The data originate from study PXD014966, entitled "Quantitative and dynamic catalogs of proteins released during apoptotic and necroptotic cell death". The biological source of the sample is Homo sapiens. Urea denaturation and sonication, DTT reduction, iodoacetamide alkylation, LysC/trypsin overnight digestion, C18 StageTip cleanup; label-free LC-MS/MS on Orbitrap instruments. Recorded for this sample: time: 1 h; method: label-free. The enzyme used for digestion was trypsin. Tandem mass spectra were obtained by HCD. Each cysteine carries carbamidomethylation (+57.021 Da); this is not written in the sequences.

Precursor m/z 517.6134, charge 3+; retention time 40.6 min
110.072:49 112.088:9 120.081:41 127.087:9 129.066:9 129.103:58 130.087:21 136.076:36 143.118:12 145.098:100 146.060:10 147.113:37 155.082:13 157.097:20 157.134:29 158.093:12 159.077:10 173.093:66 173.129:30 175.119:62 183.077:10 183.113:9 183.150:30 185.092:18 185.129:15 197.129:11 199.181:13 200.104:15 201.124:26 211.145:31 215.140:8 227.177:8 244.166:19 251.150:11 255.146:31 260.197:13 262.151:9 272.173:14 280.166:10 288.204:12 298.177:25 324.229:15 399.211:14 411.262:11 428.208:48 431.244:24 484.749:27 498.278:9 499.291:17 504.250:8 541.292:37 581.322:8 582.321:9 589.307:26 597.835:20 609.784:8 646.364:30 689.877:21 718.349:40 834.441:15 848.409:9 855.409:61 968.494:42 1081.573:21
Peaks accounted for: 175.119 y1 +R, 262.151 y2 +S, 589.307 y5 +NNV, 718.349 y6 +E, 855.409 y7 +H, 428.208 y7^2+, 968.494 y8 +L, 484.749 y8^2+, 1081.573 y9 +I, 541.292 y9^2+, 597.835 y10^2+ +I, 646.364 y11^2+ +P, 431.244 y11^3+, 689.877 y12^2+ +S, 173.093 b2 +TA, 158.093 y1-NH3, 155.082 b2-H2O, 145.098 a2, 157.097 int. SP-CO, 159.077 int. AS, 183.150 int. PI-CO, 185.092 int. SP, 199.181 int. II-CO, 211.145 int. PI, 227.177 int. II, 251.150 int. LH, 280.166 int. SPI-H2O, 298.177 int. SPI, 324.229 int. PII, 411.262 int. SPII, 110.072 imm. H, 112.088 imm. R-NH3
Peptide: TASPIILHENNVSR
Match confidence: 0.99
PTMs: none
Formula: C66H111N21O22
Matched intensity: 62%
Cleavages seen: 10 of 13
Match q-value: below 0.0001